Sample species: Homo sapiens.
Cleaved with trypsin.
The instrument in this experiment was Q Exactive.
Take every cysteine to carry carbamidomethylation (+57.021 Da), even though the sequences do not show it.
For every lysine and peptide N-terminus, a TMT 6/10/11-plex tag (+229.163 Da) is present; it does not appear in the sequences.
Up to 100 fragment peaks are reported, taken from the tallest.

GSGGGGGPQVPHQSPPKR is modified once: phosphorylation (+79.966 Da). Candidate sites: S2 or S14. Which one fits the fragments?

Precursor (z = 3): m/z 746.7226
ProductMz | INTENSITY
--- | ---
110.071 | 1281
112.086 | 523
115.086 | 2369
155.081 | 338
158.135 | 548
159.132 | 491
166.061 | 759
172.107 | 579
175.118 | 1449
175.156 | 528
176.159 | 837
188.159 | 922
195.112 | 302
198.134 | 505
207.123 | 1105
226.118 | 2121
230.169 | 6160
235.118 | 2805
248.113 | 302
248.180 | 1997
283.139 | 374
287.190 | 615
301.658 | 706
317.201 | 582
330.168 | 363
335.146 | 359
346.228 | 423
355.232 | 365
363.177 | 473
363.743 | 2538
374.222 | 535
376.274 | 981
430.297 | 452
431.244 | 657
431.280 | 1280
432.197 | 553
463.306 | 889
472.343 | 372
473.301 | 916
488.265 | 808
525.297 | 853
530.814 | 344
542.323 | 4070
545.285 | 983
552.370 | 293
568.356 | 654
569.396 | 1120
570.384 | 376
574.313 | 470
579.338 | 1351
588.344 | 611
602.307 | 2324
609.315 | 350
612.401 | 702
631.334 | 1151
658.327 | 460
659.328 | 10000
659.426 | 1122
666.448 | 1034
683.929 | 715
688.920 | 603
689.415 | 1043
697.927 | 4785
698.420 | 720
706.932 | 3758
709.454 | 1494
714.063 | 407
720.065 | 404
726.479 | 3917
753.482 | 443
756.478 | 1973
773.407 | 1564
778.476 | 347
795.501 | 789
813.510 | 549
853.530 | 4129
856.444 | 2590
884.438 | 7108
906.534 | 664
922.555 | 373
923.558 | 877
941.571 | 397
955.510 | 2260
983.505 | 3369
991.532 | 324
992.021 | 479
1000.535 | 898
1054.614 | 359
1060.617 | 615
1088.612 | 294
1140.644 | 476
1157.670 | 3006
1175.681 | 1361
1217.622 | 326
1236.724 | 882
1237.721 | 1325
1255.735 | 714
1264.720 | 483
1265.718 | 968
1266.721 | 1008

A fit to b7 at 659.328, b9 at 884.438 and b10 at 983.505 is obtained with S14 and not with S2. The modified residue is S14: GSGGGGGPQVPHQS[Phospho]PPKR.

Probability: 99%
Labelled peaks: 175.118 (y1), 726.479 (y4), 363.743 (y4²⁺), 287.190 (b1), 374.222 (b2), 431.244 (b3), 488.265 (b4), 545.285 (b5), 602.307 (b6), 659.328 (b7), 884.438 (b9), 983.505 (b10), 1217.622 (b12), 609.315 (b12²⁺), 612.401 (y3-NH3), 709.454 (y4-NH3), 355.232 (y4-NH3²⁺), 795.501 (y5-H3PO4), 923.558 (y6-H3PO4), 1060.617 (y7-H3PO4), 530.814 (y7-H3PO4²⁺), 1157.670 (y8-H3PO4), 579.338 (y8-H3PO4²⁺), 346.228 (a2), 574.313 (a6), 631.334 (a7), 856.444 (a9), 955.510 (a10), 714.063 (parent-H3PO4³⁺), 283.139 (int GPQ), 363.177 (int PHQ), 552.370 (int PPK), 110.071 (immonium H), 112.086 (immonium R-NH3), 230.169 (tag ion)